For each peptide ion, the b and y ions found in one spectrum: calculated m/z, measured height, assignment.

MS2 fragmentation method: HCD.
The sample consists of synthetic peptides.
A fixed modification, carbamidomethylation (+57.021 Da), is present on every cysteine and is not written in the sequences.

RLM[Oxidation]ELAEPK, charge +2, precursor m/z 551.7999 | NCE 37
147.113 / 22 (y1); 244.166 / 100 (y2)
273.639 / 2 (b4^2); 330.181 / 1 (b5^2)
417.228 / 1 (b3); 546.270 / 11 (b4)
557.329 / 1 (y5); 659.354 / 8 (b5)
730.392 / 16 (b6); 859.434 / 39 (b7)

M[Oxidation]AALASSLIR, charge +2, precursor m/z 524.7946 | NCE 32
175.119 / 10 (y1); 219.080 / 80 (b2)
288.203 / 3 (y2); 290.117 / 63 (b3)
401.287 / 3 (y3); 403.201 / 8 (b4)
474.238 / 2 (b5); 488.319 / 10 (y4)
575.351 / 51 (y5); 646.388 / 100 (y6)
759.472 / 100 (y7); 830.509 / 89 (y8)
901.547 / 20 (y9)

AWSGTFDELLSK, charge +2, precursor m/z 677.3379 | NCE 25
147.113 / 2 (y1); 234.145 / 11 (y2)
258.124 / 87 (b2); 345.156 / 10 (b3)
347.229 / 6 (y3); 402.177 / 2 (b4)
460.313 / 3 (y4); 503.225 / 3 (b5)
548.780 / 2 (y10^2); 589.356 / 4 (y5)
641.819 / 7 (y11^2); 704.383 / 7 (y6)
851.451 / 13 (y7); 952.499 / 7 (y8)
1009.520 / 24 (y9); 1096.552 / 100 (y10)

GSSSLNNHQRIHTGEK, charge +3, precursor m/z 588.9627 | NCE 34
145.061 / 27 (b2); 147.113 / 17 (y1)
333.177 / 15 (y3); 420.738 / 11 (y7^2)
434.225 / 26 (y4); 484.767 / 10 (y8^2)
553.297 / 11 (y9^2); 571.283 / 20 (y5)
610.318 / 21 (y10^2); 666.332 / 8 (b12^2)
667.340 / 81 (y11^2); 684.367 / 8 (y6)
723.882 / 56 (y12^2); 767.398 / 100 (y13^2)
809.888 / 18 (b15^2); 810.914 / 96 (y14^2)
968.527 / 7 (y8); 1105.586 / 9 (y9)

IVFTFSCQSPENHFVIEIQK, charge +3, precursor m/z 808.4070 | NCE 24
147.113 / 4 (y1); 213.160 / 46 (b2)
275.171 / 5 (y2); 360.228 / 9 (b3)
388.255 / 4 (y3); 461.276 / 7 (b4)
517.298 / 4 (y4); 608.344 / 3 (b5)
630.382 / 4 (y5); 677.362 / 16 (y11^2)
720.878 / 15 (y12^2); 729.451 / 2 (y6)
784.907 / 2 (y13^2); 864.922 / 26 (y14^2)
908.438 / 58 (y15^2); 981.973 / 50 (y16^2)
1032.496 / 47 (y17^2); 1106.031 / 100 (y18^2)
1127.621 / 3 (y9); 1155.565 / 7 (y19^2)
1256.663 / 2 (y10); 1353.716 / 6 (y11)

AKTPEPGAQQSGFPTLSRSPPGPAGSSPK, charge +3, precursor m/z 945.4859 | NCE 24
200.139 / 50 (b2); 244.166 / 17 (y2)
301.187 / 50 (b3); 527.282 / 33 (b5)
1154.588 / 100 (y24^2); 1267.635 / 100 (y26^2)
1318.159 / 17 (y27^2)

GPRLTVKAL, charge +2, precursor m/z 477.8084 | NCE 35
132.102 / 24 (y1); 203.139 / 32 (y2)
263.161 / 2 (b5^2); 311.183 / 6 (b3)
331.234 / 12 (y3); 376.742 / 4 (b7^2)
412.261 / 83 (b8^2); 424.267 / 4 (b4)
525.314 / 26 (b5); 624.383 / 100 (b6)
752.478 / 65 (b7); 823.515 / 6 (b8)

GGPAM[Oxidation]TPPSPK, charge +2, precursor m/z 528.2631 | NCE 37
115.050 / 2 (b2); 147.113 / 6 (y1)
212.103 / 31 (b3); 244.166 / 44 (y2)
283.140 / 11 (b4); 331.198 / 9 (y3)
428.250 / 14 (y4); 430.175 / 4 (b5)
471.242 / 32 (y9^2); 499.752 / 2 (y10^2)
525.303 / 100 (y5); 531.223 / 2 (b6)
626.351 / 38 (y6); 773.386 / 27 (y7)
812.361 / 1 (b9); 844.423 / 24 (y8)
941.476 / 2 (y9)

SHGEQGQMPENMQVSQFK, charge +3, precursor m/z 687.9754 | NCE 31
147.113 / 9 (y1); 225.098 / 15 (b2)
282.120 / 4 (b3); 294.181 / 17 (y2)
298.625 / 8 (b6^2); 362.654 / 7 (b7^2)
411.162 / 13 (b4); 422.240 / 5 (y3)
428.174 / 5 (b8^2); 509.272 / 39 (y4)
539.221 / 16 (b5); 596.242 / 16 (b6)
598.243 / 5 (b11^2); 604.292 / 45 (y10^2)
608.340 / 27 (y5); 663.764 / 7 (b12^2)
669.813 / 5 (y11^2); 724.301 / 100 (b7)
736.399 / 23 (y6); 855.341 / 65 (b8)
867.439 / 17 (y7); 981.482 / 30 (y8)
1081.437 / 5 (b10); 1110.525 / 13 (y9)
1195.480 / 5 (b11); 1207.578 / 49 (y10)
1338.618 / 3 (y11)

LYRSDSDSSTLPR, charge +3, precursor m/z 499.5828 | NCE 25
175.119 / 6 (y1); 193.132 / 3 (y3^2)
243.655 / 6 (y4^2); 272.172 / 58 (y2)
277.155 / 5 (b2); 287.171 / 8 (y5^2)
318.161 / 4 (b5^2); 330.687 / 5 (y6^2)
361.677 / 5 (b6^2); 385.256 / 51 (y3)
419.190 / 45 (b7^2); 433.256 / 4 (b3)
462.707 / 25 (b8^2); 486.303 / 100 (y4)
506.223 / 3 (b9^2); 520.288 / 2 (b4)
573.336 / 70 (y5); 610.797 / 17 (y11^2)
635.315 / 14 (b5); 660.367 / 32 (y6)
692.329 / 23 (y12^2); 722.347 / 14 (b6)
775.394 / 6 (y7); 837.374 / 55 (b7)
862.427 / 2 (y8); 924.406 / 27 (b8)
1011.438 / 7 (b9); 1112.485 / 6 (b10)

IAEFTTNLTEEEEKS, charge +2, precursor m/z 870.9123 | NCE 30
185.128 / 100 (b2); 234.145 / 24 (y2)
314.171 / 71 (b3); 363.187 / 16 (y3)
461.239 / 8 (b4); 492.230 / 15 (y4)
562.287 / 7 (b5); 621.273 / 25 (y5)
640.796 / 4 (y11^2); 714.330 / 3 (y12^2)
750.315 / 29 (y6); 777.378 / 7 (b7)
851.363 / 57 (y7); 890.462 / 6 (b8)
964.447 / 26 (y8); 1078.490 / 39 (y9)
1179.538 / 58 (y10); 1280.585 / 68 (y11)
1427.654 / 31 (y12); 1556.696 / 13 (y13)
1627.733 / 7 (y14)

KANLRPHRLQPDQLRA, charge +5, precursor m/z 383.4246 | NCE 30
180.124 / 4 (y3^2); 246.156 / 93 (y2)
292.187 / 4 (b5^2); 325.198 / 6 (b8^3)
350.193 / 2 (y6^2); 359.240 / 75 (y3)
362.893 / 10 (b9^3); 405.579 / 100 (b10^3)
409.243 / 2 (b7^2); 437.930 / 7 (b11^3)
470.764 / 2 (y8^2); 476.272 / 58 (b12^3)
487.299 / 41 (y4); 518.959 / 5 (b13^3)
533.978 / 2 (y13^3); 548.815 / 2 (y9^2)
602.326 / 5 (y5); 607.865 / 5 (b10^2)
713.905 / 10 (b12^2)